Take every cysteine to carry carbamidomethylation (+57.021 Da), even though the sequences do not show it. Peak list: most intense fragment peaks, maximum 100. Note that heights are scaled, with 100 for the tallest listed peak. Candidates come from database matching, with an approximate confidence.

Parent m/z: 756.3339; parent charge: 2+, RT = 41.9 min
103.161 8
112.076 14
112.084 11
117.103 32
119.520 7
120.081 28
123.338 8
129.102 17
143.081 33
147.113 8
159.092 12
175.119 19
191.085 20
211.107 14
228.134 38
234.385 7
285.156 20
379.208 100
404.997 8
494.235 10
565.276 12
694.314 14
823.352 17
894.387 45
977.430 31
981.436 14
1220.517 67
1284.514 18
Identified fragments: 175.119 -> y1; 379.208 -> y3; 494.235 -> y4; 565.276 -> y5; 694.314 -> y6; 823.352 -> y7; 894.387 -> y8; 1284.514 -> y11; 228.134 -> b2; 285.156 -> b3; 977.430 -> y9-CH4SO; 211.107 -> b2-NH3; 120.081 -> imm. F; 159.092 -> imm. W
Interpretation: VQGWM(+15.99)AEEADGFR (0.99)
Modifications: oxidation on M5
Elemental formula: C65H94N18O22S
Calculated mass: 1510.6511 Da
Mass error: +1.4 ppm
Share of listed intensity explained: 60%
From protein: Flagellar hook protein FlgE (flgE, S5ZSP0)
Residues: 117-129
Residues whose order the peaks leave open: V1-Q2, W4-M5, G11-F12

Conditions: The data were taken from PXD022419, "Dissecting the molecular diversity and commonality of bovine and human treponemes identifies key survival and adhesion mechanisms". Protease for the digest: trypsin. Which instrument? Q Exactive.